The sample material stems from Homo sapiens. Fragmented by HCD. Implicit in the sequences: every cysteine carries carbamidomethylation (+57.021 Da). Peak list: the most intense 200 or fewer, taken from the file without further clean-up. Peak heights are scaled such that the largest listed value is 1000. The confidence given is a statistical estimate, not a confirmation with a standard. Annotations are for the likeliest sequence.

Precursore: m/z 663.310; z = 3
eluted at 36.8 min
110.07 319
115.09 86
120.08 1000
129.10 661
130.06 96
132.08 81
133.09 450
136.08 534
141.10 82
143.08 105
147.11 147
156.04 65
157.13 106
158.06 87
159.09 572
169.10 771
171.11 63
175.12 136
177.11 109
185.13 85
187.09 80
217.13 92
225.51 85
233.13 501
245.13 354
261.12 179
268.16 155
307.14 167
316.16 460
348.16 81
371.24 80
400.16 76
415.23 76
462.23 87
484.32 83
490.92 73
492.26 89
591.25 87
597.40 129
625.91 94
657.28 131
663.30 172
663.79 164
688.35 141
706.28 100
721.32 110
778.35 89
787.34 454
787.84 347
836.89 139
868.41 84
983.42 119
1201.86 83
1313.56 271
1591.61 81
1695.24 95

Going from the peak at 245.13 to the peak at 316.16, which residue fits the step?
That is a gap of 71.03, so it matches alanine (A) (residue mass 71.04).

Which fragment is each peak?
147.11 [y1] | 307.14 [y2] | 492.26 [y4] | 721.32 [y6] | 868.41 [y7] | 983.42 [y8] | 1313.56 [y11] | 657.28 [y11^2] | 787.34 [y13^2] | 245.13 [b2] | 316.16 [b3] | 415.23 [b4] | 129.10 [y1-H2O] | 778.35 [y13-H2O^2] | 217.13 [a2] | 663.30 [precursor^3] | 141.10 [internal-PA-CO] | 169.10 [internal-PA] | 171.11 [internal-AV] | 233.13 [internal-PY-CO] | 261.12 [internal-PY] | 268.16 [internal-PAV] | 348.16 [internal-PYS] | 591.25 [internal-PYSGW] | 706.28 [internal-PYSGWD] | 120.08 [imm. F] | 136.08 [imm. Y] | 159.09 [imm. W] | 787.84 [y13^2 13C]

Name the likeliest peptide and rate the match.
FPAVPYSGWDFNDGKCK, 0.90

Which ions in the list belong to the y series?
y1, y2, y4, y6, y7, y8, y11 and y13.

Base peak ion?
The peak at m/z 120.08 is imm. F: the immonium ion of phenylalanine.

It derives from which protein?
Pancreatic alpha-amylase (AMY2A, P04746), residues 141 to 157 (other genes whose proteins hold it: 4).

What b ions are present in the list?
b2, b3 and b4.